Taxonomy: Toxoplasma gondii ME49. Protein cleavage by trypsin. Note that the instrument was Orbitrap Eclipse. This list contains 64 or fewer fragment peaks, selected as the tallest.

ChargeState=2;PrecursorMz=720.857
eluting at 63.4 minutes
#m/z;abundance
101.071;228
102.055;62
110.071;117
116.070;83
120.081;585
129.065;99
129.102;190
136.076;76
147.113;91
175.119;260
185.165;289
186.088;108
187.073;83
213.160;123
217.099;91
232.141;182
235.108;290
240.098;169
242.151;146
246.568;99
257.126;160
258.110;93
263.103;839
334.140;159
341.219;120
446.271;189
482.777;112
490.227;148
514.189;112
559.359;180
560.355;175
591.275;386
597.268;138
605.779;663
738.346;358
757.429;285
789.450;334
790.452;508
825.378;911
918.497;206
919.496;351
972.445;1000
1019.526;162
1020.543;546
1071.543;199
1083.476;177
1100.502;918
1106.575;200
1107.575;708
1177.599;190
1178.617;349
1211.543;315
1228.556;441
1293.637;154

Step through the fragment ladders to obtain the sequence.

With m/z 720.857 and charge 2+, the precursor has a neutral mass of 1439.699 Da.

y series read C-terminus first; origin at water plus a proton (19.018):
y1 175.119: +156.101 = R
y2 232.141: +57.022 = G
y4 490.227: +258.086 = maybe E + E
y5 591.275: +101.048 = T
y6 738.346: +147.071 = F
y7 825.378: +87.032 = S
y8 972.445: +147.067 = F
y9 1100.502: +128.057 = Q
y10 1228.556: +128.054 = Q
Last y ion to MH+: 212.15 = possibly L/I + V (order not shown)

Start at 1.007 (a proton) and follow the b series from the N-terminus:
b2 213.160: +212.153 = possibly L/I + V (order not shown)
b3 341.219: +128.059 = Q

Combined: [gap 212.153]QQFSFT[gap 258.086]GR. These steps give only the mass of each gap.

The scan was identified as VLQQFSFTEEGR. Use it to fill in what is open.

VL weighs 212.152, for the gap of 212.153.
EE weighs 258.085, for the gap of 258.086.
Calculated mass 1439.704 Da; observed 1439.699 Da.

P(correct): 99%
Fragment matches:
972.445,y8
1100.502,y9
825.378,y7
605.779,y10-H2O^2+
120.081,immonium F
1228.556,y10
591.275,y5
738.346,y6
1211.543,y10-NH3
235.108,int. FS
185.165,a2
175.119,y1
101.071,immonium Q
232.141,y2
1083.476,y9-NH3
257.126,int. QQ
490.227,y4
242.151,int. LQ
213.160,b2
341.219,b3
217.099,int. FS-H2O
187.073,int. EG
102.055,immonium E